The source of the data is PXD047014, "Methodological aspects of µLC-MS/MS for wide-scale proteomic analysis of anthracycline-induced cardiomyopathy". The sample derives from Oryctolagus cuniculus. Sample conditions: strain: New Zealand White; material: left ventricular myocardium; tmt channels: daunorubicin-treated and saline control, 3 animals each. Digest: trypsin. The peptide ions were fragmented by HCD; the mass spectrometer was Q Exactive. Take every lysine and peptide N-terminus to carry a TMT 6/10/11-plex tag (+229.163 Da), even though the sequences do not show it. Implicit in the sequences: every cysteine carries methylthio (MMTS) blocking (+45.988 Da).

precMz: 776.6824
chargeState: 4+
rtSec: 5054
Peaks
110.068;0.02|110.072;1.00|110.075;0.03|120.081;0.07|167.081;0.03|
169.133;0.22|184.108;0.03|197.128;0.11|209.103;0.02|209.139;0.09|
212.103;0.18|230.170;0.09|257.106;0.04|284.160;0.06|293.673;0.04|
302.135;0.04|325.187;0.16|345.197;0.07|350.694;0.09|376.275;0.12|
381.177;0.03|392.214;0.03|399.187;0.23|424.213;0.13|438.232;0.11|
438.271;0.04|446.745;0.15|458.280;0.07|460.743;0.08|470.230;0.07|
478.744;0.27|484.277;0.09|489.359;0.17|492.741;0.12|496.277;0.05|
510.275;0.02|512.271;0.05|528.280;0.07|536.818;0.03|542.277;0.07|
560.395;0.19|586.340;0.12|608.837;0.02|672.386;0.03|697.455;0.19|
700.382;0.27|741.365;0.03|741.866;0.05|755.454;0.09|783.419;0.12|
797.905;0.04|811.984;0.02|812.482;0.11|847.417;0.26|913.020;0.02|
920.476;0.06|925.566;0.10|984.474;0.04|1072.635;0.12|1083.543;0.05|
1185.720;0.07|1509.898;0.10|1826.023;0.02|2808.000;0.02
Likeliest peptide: DIQNM[+15.9949]HVPVSDLPNLLFLDHALK (99%)
Modifications: oxidation on M5; Formula: C135[13C]8H229N33[15N]2O39S; Calculated monoisotopic mass: 3102.6942 Da; Precursor error: +2.0 ppm; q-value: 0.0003; Protein's organism: Oryctolagus cuniculus
Interpreted peaks: 376.275 y1, 489.359 y2, 560.395 y3, 697.455 y4, 812.482 y5, 925.566 y6, 1072.635 y7, 536.818 y7(2+), 1185.720 y8, 1509.898 y11, 755.454 y11(2+), 913.020 y14(2+), 345.197 b1, 458.280 b2, 586.340 b3, 700.382 b4, 847.417 b5, 984.474 b6, 492.741 b6(2+), 1083.543 b7, 542.277 b7(2+), 741.365 b11(2+), 797.905 b12(2+), 783.419 b5-CH4SO, 920.476 b6-CH4SO, 672.386 a4, 169.133 int(VP-CO), 184.108 int(PN-CO), 197.128 int(VP), 209.103 int(HA), 212.103 int(PN), 284.160 int(PVS), 302.135 int(VSD), 325.187 int(LPN), 399.187 int(PVSD), 438.271 int(LPNL), 512.271 int(PVSDL), 110.072 immonium H, 120.081 immonium F, 230.170 cleaved tag